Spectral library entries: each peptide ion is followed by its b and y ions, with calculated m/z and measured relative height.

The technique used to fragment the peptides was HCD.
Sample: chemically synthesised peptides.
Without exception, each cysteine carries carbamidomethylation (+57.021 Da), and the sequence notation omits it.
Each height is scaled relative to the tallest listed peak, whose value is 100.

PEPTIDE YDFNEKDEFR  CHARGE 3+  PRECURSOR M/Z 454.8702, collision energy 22
175.119 1 y1
226.119 1 y3^2+
279.098 19 b2
283.632 1 y4^2+
322.187 8 y2
347.680 2 y5^2+
399.177 1 b6^2+
412.201 2 y6^2+
426.166 1 b3
451.230 4 y3
456.690 1 b7^2+
469.222 13 y7^2+
521.212 1 b8^2+
540.209 1 b4
542.757 81 y8^2+
566.257 7 y4
600.270 100 y9^2+
669.251 1 b5
694.352 1 y5
823.394 1 y6
912.373 1 b7
937.437 1 y7
1041.416 1 b8

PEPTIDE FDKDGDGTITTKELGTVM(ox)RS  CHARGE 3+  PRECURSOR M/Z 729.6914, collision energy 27
262.151 5 y2
263.103 19 b2
391.198 12 b3
409.186 8 y3
418.675 5 b8^2+
506.225 31 b4
508.255 12 y4
518.776 20 y9^2+
525.741 5 b10^2+
563.246 5 b5
569.300 22 y10^2+
609.302 21 y5
619.824 22 y11^2+
640.312 15 b12^2+
666.324 95 y6
676.366 8 y12^2+
678.273 28 b6
704.833 56 b13^2+
755.401 49 y14^2+
761.375 47 b14^2+
779.408 56 y7
789.886 7 b15^2+
812.914 6 y15^2+
836.342 12 b8
841.425 52 y16^2+
889.944 12 b17^2+
898.938 100 y17^2+
908.451 63 y8
949.426 14 b9
962.986 31 y18^2+
1020.499 9 y19^2+
1036.546 13 y9
1050.474 12 b10
1137.593 11 y10
1151.521 12 b11
1238.641 7 y11

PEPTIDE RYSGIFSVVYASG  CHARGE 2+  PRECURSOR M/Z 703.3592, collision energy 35
163.071 33 y2
234.108 8 y3
320.172 1 b2
362.692 3 b6^2+
406.208 13 b7^2+
407.204 1 b3
455.743 4 b8^2+
464.225 5 b4
505.277 2 b9^2+
577.309 23 b5
724.378 13 b6
811.410 46 b7
910.478 100 b8
1009.547 86 b9
1172.610 13 b10
1243.647 3 b11

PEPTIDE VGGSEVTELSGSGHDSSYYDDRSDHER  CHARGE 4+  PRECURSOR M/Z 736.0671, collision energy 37
157.097 32 b2
175.119 50 y1
214.119 15 b3
301.151 7 b4
304.162 6 y2
400.194 23 y6^2+
430.193 11 b5
441.220 100 y3
457.707 52 y7^2+
529.262 3 b6
594.575 8 y14^3+
613.582 6 y15^3+
643.279 12 y5
661.600 9 y17^3+
678.284 5 y10^2+
690.611 29 y18^3+
721.800 6 y11^2+
728.306 12 y19^3+
765.316 62 y12^2+
771.320 3 y20^3+
799.381 20 y6
805.002 8 y21^3+
822.830 28 y13^2+
891.359 12 y14^2+
914.407 13 y7
919.870 17 y15^2+
963.386 19 y16^2+
991.897 35 y17^2+
1035.413 62 y18^2+
1091.955 29 y19^2+
1156.476 15 y20^2+
1207.000 23 y21^2+
1256.534 4 y22^2+

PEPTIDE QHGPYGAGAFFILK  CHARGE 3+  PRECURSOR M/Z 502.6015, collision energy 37
147.113 62 y1
260.197 100 y2
266.125 27 b2
292.135 5 b5^2+
320.646 4 b6^2+
323.146 41 b3
334.213 9 y5^2+
356.164 4 b7^2+
373.281 53 y3
384.675 3 b8^2+
420.193 8 b9^2+
420.199 8 b4
520.349 75 y4
583.262 9 b5
640.284 77 b6
667.418 73 y5
711.321 11 b7
738.455 19 y6
768.342 21 b8
795.476 67 y7
839.379 10 b9
866.513 7 y8
923.535 8 y9
986.448 3 b10
1133.516 2 b11